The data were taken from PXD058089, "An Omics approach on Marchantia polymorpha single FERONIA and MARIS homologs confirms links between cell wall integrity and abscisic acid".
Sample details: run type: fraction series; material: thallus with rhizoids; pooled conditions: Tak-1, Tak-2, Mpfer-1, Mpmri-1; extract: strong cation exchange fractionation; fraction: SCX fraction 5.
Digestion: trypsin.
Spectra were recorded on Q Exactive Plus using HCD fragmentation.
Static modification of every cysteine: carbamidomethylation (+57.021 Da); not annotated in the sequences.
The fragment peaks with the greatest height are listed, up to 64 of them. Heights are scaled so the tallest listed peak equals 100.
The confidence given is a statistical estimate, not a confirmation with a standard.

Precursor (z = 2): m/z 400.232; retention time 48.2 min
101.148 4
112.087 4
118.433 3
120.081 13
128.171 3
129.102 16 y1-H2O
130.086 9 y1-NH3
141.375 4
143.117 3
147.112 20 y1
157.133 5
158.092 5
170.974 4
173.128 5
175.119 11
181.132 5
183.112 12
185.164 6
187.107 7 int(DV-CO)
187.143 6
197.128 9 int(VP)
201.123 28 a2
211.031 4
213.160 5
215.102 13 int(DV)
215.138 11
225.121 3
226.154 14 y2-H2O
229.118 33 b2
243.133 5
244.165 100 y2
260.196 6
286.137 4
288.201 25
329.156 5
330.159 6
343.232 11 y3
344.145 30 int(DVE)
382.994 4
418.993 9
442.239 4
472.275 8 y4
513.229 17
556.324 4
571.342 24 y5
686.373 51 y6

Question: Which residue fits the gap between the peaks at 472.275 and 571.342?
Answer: Measured gap 99.067 versus residue mass 99.068: a match to valine (V).

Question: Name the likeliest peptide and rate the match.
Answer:
1. IDVEVPK (prob. 99%)

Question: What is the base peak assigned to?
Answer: That's y2 at m/z 244.165, in other words the last 2 residues (PK), charge 1+.

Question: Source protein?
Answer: SOUL heme-binding protein (Mp_6g15510, A0AAF6BSD3), residues 8 to 14 (shared; other genes: 1).

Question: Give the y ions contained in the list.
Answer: y1, y2, y3, y4, y5 and y6.